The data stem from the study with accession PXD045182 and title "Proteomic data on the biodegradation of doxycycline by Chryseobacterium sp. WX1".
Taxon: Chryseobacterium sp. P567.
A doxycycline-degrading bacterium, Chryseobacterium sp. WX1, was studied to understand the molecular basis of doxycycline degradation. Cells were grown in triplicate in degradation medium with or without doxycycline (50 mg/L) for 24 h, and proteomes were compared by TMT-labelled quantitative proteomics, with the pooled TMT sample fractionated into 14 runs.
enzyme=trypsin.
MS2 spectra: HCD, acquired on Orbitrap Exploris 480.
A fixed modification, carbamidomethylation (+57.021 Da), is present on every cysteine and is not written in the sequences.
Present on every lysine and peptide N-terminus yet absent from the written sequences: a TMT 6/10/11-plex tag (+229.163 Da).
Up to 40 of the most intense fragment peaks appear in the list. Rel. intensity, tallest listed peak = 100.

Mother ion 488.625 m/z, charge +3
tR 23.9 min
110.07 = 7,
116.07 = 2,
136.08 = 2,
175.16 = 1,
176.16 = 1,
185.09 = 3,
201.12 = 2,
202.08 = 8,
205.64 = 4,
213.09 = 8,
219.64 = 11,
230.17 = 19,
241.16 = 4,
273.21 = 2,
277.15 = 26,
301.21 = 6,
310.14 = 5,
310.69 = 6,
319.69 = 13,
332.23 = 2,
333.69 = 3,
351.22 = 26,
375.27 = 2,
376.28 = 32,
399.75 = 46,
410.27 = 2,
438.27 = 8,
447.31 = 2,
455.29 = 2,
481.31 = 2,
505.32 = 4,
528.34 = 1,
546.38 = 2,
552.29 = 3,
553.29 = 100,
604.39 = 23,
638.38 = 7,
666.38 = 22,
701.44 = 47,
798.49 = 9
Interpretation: AHDIPPDLK
Match probability: 99%
Other candidates: none
Elemental formula: C61[13C]8H112N14[15N]2O18 | Theoretical neutral mass: 1462.8550 Da | Bonds covered: 7 of 8 | From protein: Probable potassium transport system protein Kup (kup, A0A411DJY2) | Precursor neutral mass: 1462.853 Da | Order not shown by the fragments: D7-L8
Fragment ions:
mz,ion
553.29,b3
701.44,y4
399.75,y5^2
376.28,y1
277.15,b3^2
351.22,y4^2
604.39,y3
666.38,b4
230.17,tag ion
219.64,b2^2
798.49,y5
438.27,b2
213.09,int. PD
110.07,H immonium
638.38,a4
301.21,b1
310.14,int. PPD
333.69,b4^2
185.09,int. PD-CO
273.21,a1
410.27,a2